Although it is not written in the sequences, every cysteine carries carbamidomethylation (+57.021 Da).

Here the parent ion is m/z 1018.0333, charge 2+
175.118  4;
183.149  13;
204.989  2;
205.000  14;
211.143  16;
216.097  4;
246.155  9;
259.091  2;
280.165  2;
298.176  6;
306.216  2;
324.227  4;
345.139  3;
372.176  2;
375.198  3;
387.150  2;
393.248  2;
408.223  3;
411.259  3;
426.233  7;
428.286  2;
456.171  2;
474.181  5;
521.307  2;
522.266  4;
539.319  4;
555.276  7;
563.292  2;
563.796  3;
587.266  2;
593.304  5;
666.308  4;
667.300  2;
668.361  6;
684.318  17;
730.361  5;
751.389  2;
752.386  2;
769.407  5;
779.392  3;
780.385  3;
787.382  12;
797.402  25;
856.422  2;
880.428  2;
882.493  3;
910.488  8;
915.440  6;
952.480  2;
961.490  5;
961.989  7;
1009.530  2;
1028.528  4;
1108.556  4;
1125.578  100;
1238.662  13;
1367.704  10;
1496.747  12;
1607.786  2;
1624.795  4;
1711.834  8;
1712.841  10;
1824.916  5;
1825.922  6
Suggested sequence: IPLSQEEIPLQGHAFEAR 99%
Calculated mass: 2034.0534 Da
Error: -0.7 ppm
Matched intensity: 90%
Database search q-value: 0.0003
Source protein: Methylcrotonoyl-CoA carboxylase subunit alpha, mitochondrial (Mccc1, Q99MR8)
Taxon: Mus musculus
Residues whose order the peaks leave open: none
Ions assigned: y1 at 175.118; a2 at 183.149; b2 at 211.143; int SQ at 216.097; y2 at 246.155; int EE at 259.091; int PLS-H2O at 280.165; int PLS at 298.176; b3-H2O at 306.216; b3 at 324.227; int SQE at 345.139; int EEI at 372.176; y3 at 375.198; int QEE at 387.150; b4-H2O at 393.248; b4 at 411.259; int PLSQ at 426.233; int SQEE at 474.181; b5-H2O at 521.307; y4 at 522.266; b5 at 539.319; int PLSQE at 555.276; y10^2 at 563.292; y5 at 593.304; b6 at 668.361; int PLSQEE at 684.318; y6 at 730.361; a7 at 769.407; b7-H2O at 779.392; y7 at 787.382; b7 at 797.402; y15^2 at 856.422; a8 at 882.493; b8 at 910.488; y8 at 915.440; y17-H2O^2 at 952.480; y17^2 at 961.490; y17^2 13C at 961.989; y9 at 1028.528; y10-NH3 at 1108.556; y10 at 1125.578; y11 at 1238.662; y12 at 1367.704; y13 at 1496.747; y14-NH3 at 1607.786; y14 at 1624.795; y15 at 1711.834; y15 13C at 1712.841; y16 at 1824.916; y16 13C at 1825.922

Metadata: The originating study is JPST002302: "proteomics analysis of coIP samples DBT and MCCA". Organism of origin: Mus musculus. Sample conditions: treatment: anti-MCCA antibody pull-down. Enzymatic digestion was performed using trypsin. Mass spectrometer Q Exactive, fragmentation HCD.